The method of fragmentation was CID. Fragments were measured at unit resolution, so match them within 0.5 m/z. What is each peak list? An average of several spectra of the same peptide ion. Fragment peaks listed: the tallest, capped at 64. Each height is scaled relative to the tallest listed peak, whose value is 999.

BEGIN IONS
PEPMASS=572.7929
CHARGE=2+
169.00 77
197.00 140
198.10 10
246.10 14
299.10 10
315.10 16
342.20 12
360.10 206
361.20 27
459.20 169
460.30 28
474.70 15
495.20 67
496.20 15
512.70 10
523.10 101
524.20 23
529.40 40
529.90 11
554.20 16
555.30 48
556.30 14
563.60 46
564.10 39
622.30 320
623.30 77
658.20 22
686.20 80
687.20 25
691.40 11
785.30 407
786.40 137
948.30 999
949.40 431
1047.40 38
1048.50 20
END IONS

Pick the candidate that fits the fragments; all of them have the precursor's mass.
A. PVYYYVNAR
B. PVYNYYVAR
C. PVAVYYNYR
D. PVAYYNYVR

Answer: A, PVYYYVNAR.

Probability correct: 0.99
Fragment matches: 246.10 y2 +AR | 459.20 y4 +VN | 622.30 y5 +Y | 785.30 y6 +Y | 948.30 y7 +Y | 1047.40 y8 +V | 197.00 b2 +PV | 523.10 b4 +YY | 686.20 b5 +Y | 169.00 a2 | 495.20 a4 | 658.20 a5 | 360.10 y3 or b3 | 563.60 precursor-H2O^2 | 460.30 y4+i | 623.30 y5+i | 687.20 b5+i | 786.40 y6+i | 949.40 y7+i | 1048.50 y8+i